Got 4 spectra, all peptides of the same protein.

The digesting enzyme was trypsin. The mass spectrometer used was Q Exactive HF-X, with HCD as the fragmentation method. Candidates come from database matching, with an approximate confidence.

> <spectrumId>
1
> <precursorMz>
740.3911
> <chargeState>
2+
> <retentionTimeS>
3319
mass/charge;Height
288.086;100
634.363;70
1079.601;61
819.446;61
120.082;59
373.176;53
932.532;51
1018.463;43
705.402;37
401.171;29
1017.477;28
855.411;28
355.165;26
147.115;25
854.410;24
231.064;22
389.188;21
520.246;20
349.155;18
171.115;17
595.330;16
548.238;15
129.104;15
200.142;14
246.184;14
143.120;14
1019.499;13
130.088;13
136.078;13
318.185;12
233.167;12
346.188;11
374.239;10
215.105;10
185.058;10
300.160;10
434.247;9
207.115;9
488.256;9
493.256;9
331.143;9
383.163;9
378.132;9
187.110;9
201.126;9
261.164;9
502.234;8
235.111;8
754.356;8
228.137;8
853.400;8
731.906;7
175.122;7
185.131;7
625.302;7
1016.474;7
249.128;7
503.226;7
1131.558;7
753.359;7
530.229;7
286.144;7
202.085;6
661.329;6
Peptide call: N(+0.98)DGLFLNAPYQVK
Probability: 99%
Interpreted peaks: 288.086 b3+, 634.363 y5+, 1079.601 y9+, 819.446 y7+, 120.082 imm F, 373.176 a4+, 932.532 y8+, 705.402 y6+, 401.171 b4+, 147.115 y1+, 231.064 b2+, 389.188 int(PYQ), 520.246 a5+, 171.115 int(GL), 548.238 b5+, 129.104 y1-H2O+, 200.142 int(LN-CO), 246.184 y2+, 143.120 int(GL-CO), 130.088 y1-NH3+, 136.078 imm Y, 318.185 int(GLF), 233.167 int(LF-CO), 488.256 int(PYQV), 383.163 b4-H2O+, 261.164 int(LF), 228.137 int(LN), 530.229 b5-H2O+, 286.144 int(DGL), 661.329 b6+

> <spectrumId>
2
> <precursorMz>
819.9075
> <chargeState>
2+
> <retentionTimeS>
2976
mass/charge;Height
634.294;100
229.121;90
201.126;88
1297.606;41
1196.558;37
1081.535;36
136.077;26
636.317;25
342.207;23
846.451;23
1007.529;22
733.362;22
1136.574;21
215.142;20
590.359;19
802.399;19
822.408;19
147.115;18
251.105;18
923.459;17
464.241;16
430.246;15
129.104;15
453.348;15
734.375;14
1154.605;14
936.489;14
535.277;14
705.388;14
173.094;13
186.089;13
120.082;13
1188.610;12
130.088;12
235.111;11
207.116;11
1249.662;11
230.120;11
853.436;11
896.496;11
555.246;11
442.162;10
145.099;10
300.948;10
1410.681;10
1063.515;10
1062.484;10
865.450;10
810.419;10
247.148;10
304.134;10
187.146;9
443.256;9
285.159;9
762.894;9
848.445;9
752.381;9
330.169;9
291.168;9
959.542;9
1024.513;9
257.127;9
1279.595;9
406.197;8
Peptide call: DILTN(+0.98)GTTWTASTEK
Probability: 99%
Interpreted peaks: 229.121 b2+, 201.126 a2+, 1297.606 y12+, 1196.558 y11+, 1081.535 y10+, 342.207 b3+, 215.142 int(LT), 822.408 y7+, 147.115 y1+, 923.459 y8+, 464.241 y4+, 129.104 y1-H2O+, 535.277 y5+, 173.094 int(TA), 130.088 y1-NH3+, 145.099 int(TA-CO), 1410.681 y13+, 1063.515 y10-H2O+, 187.146 int(LT-CO), 443.256 b4+, 330.169 int(LTN(+0.98)), 1024.513 y9+, 1279.595 y12-H2O+

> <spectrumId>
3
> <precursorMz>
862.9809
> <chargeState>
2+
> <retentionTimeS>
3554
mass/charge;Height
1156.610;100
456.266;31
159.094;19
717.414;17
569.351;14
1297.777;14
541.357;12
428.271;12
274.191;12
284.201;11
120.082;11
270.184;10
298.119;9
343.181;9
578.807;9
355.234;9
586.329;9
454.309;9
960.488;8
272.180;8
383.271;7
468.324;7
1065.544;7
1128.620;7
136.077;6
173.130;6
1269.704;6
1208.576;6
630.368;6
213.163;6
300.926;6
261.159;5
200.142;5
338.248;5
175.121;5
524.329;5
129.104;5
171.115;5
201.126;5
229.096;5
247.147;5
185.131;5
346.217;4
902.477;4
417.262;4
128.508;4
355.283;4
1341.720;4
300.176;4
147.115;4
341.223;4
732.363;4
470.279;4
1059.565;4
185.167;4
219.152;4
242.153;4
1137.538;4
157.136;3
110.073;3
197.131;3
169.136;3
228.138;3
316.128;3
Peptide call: LGVWIPVGASDLQDVR
Probability: 99%
Interpreted peaks: 1156.610 y11+, 456.266 b4+, 159.094 imm W, 569.351 b5+, 541.357 a5+, 428.271 a4+, 274.191 y2+, 270.184 b3+, 343.181 int(GVW), 578.807 y11++, 960.488 y9+, 272.180 int(WI-CO), 1269.704 y12+, 630.368 y5+, 175.121 y1+, 171.115 b2+, 300.176 int(WI), 1059.565 y10+, 242.153 int(LQ), 197.131 int(PV), 169.136 int(PV-CO), 228.138 int(VGA)

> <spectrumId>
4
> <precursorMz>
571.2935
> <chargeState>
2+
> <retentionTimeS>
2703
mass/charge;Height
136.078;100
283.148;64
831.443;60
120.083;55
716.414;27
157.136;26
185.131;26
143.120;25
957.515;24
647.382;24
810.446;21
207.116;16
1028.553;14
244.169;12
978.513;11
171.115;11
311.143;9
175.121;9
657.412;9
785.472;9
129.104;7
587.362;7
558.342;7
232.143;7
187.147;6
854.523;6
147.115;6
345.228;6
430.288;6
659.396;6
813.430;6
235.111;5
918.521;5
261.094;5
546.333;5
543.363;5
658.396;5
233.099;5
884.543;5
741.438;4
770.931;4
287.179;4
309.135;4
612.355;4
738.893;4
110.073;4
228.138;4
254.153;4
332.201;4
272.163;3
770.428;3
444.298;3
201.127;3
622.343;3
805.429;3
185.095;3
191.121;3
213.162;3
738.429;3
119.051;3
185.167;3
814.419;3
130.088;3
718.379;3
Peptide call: YFN(+0.98)GTNVLGR
Probability: 99%
Interpreted peaks: 136.078 imm Y, 283.148 a2+, 831.443 y8+, 120.083 imm F, 716.414 y7+, 143.120 int(LG-CO), 978.513 y9+, 171.115 int(LG), 311.143 b2+, 175.121 y1+, 558.342 y5+, 232.143 y2+, 345.228 y3+, 659.396 y6+, 813.430 y8-H2O+, 444.298 y4+, 213.162 int(VL), 185.167 int(VL-CO), 814.419 y8-NH3+

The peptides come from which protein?
dextransucrase (KIJ07_01180, A0ABS7V231, Leuconostoc gelidum).